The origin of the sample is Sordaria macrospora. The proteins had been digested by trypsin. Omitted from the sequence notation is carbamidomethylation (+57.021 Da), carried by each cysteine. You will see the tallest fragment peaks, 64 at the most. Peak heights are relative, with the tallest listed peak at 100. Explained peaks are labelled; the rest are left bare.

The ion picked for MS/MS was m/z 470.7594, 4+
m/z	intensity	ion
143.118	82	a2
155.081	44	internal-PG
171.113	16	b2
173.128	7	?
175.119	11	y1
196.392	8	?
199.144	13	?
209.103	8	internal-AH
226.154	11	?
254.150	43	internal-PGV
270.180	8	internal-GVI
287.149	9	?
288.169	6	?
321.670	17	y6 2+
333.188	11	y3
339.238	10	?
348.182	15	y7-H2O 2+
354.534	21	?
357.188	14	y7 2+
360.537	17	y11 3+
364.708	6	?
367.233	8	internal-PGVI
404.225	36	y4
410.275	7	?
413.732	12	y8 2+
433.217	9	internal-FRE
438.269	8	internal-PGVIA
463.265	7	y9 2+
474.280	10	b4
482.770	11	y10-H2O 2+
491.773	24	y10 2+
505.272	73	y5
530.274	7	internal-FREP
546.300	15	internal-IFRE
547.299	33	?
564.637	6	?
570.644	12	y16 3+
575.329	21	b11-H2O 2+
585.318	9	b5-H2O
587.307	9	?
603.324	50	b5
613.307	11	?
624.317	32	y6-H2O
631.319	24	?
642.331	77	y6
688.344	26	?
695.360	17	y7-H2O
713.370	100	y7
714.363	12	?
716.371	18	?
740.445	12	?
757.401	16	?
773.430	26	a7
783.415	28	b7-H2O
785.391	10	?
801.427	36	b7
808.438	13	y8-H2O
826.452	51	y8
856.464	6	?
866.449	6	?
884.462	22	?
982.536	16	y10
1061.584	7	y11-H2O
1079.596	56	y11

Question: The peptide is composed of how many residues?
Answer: A total of 18 residues.

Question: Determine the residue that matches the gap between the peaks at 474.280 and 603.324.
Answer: That is a gap of 129.044, so it matches glutamate (E) (residue mass 129.043).

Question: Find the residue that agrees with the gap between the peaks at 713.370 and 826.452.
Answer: Gap of 113.082 observed, consistent with residue mass 113.084 for leucine or isoleucine (L/I).

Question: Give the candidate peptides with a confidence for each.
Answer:
1. GIFREPTPGVIAHTAASR	0.99

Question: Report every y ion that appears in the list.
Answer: y1, y3, y4, y5, y6, y7, y8, y9, y10, y11 and y16.

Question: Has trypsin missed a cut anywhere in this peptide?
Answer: The count is 1, after R4.

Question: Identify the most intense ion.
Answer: You are looking at y7 at m/z 713.370, which corresponds to the last 7 residues (AHTAASR), charge 1+.

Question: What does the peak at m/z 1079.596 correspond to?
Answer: m/z 1079.596 = y11; the last 11 residues (PGVIAHTAASR), charge 1+.